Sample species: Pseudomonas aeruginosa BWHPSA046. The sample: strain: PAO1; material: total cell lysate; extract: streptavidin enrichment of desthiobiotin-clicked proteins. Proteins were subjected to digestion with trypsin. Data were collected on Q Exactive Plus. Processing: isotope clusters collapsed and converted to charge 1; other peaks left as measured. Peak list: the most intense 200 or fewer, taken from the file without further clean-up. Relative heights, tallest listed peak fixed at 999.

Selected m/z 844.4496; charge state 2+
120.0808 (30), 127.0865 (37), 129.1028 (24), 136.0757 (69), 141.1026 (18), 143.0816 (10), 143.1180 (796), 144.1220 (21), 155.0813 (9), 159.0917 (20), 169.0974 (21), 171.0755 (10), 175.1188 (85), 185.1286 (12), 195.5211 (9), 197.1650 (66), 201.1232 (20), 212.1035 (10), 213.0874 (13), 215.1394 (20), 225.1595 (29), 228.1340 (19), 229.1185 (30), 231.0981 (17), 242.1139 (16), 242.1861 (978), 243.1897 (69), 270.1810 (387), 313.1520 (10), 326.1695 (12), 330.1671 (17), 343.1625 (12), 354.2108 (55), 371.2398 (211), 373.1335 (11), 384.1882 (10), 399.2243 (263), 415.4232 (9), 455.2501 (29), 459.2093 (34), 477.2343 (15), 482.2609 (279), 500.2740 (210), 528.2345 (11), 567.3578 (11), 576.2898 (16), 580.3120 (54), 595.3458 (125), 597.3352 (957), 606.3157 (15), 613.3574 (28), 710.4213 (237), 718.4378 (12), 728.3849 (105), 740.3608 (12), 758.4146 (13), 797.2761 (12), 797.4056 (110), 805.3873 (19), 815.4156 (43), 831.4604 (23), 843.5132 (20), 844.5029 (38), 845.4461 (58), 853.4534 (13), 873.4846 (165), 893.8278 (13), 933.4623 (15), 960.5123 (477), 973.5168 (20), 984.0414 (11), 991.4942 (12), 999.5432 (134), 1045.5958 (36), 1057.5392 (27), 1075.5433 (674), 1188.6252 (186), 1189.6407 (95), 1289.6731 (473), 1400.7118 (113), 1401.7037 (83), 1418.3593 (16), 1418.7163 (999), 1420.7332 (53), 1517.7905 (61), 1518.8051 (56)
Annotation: [(175.12, "y1"), (371.24, "y3"), (597.34, "y5"), (710.42, "y6"), (873.48, "y7"), (960.51, "y8"), (1075.54, "y9"), (1289.67, "y11"), (1418.72, "y12"), (1517.79, "y13"), (270.18, "b2"), (399.22, "b3"), (500.27, "b4"), (613.36, "b5"), (728.38, "b6"), (815.42, "b7"), (1188.63, "b10"), (354.21, "y3-NH3"), (580.31, "y5-NH3"), (1057.54, "y9-H2O"), (1400.71, "y12-H2O"), (482.26, "b4-H2O"), (595.35, "b5-H2O"), (797.41, "b7-H2O"), (143.12, "a1"), (242.19, "a2"), (201.12, "internal-VE-CO"), (213.09, "internal-ET-H2O"), (215.14, "internal-TL"), (229.12, "internal-VE"), (231.10, "internal-ET"), (326.17, "internal-EPV"), (330.17, "internal-VET"), (459.21, "internal-ETLD"), (136.08, "immonium Y"), (144.12, "a1 13C"), (243.19, "a2 13C"), (1401.70, "y12-H2O 13C"), (1518.81, "y13 13C")]
Plausible peptides:
1. (+57.02)-LVETLDSYIPEPVR	0.85
Formula: C76H122N18O25; Precursor mass error: +1.1 ppm; From protein: Elongation factor Tu (tufA, P09591); Location: 195-208; Organism: Pseudomonas aeruginosa